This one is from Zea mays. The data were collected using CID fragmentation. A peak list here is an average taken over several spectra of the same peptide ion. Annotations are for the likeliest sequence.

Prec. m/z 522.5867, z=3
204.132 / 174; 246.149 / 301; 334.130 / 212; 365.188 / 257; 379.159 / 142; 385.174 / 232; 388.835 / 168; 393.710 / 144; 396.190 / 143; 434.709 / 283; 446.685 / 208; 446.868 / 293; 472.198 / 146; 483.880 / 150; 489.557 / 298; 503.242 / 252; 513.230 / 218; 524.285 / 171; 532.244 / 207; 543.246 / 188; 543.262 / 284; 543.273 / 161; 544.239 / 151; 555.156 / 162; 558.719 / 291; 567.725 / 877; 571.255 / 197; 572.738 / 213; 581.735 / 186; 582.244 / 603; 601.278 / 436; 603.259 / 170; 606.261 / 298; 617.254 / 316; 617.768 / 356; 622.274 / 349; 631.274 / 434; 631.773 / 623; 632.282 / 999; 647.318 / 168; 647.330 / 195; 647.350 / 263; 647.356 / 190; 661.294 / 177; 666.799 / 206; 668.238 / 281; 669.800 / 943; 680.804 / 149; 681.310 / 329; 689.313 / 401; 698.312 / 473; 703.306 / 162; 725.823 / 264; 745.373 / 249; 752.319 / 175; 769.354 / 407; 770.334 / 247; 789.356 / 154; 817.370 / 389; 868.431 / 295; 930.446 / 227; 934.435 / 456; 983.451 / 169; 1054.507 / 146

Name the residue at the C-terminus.
That is arginine (R).

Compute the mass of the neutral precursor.
1564.738 Da. Working: subtract the proton mass 1.00728 from the m/z, then multiply by 3.

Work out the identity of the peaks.
246.15	y2
503.24	y4
632.28	y5
769.35	y6
385.17	y6++
868.43	y7
434.71	y7++
983.45	y8
1054.51	y9
601.28	y10++
669.80	y11++
446.87	y11+++
489.56	y12+++
365.19	b3
698.31	b6
934.44	b8
532.24	b9++
752.32	y6-NH3
661.29	y11-NH3++
681.31	b6-NH3
334.13	internal-FAD

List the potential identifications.
VQHFADVHEQEAR
Probability: 0.99
Lower-ranked matches: none